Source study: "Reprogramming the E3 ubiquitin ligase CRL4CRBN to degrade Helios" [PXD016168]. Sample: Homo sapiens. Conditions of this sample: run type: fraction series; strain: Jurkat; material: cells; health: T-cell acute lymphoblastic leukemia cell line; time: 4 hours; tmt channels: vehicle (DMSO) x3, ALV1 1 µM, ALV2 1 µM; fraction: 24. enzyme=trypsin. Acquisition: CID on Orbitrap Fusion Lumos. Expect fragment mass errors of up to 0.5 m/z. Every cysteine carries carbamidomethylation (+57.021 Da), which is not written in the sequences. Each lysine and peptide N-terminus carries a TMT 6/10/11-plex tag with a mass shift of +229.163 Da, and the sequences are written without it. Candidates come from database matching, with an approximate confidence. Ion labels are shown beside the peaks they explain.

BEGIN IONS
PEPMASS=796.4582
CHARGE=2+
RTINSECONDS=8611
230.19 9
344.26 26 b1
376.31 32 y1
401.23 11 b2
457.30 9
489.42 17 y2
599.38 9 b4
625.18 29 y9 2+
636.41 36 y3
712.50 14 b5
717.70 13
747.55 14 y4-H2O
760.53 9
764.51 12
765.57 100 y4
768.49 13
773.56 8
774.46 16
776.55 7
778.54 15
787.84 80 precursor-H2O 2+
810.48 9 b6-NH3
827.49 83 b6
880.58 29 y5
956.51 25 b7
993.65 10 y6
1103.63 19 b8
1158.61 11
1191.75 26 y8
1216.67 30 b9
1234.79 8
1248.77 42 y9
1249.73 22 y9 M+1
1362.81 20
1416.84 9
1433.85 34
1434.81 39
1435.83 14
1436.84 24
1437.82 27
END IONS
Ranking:
1. NGPTLDEFLK	99%
PTMs: only the fixed ones
Formula: C67[13C]8H120N14[15N]2O21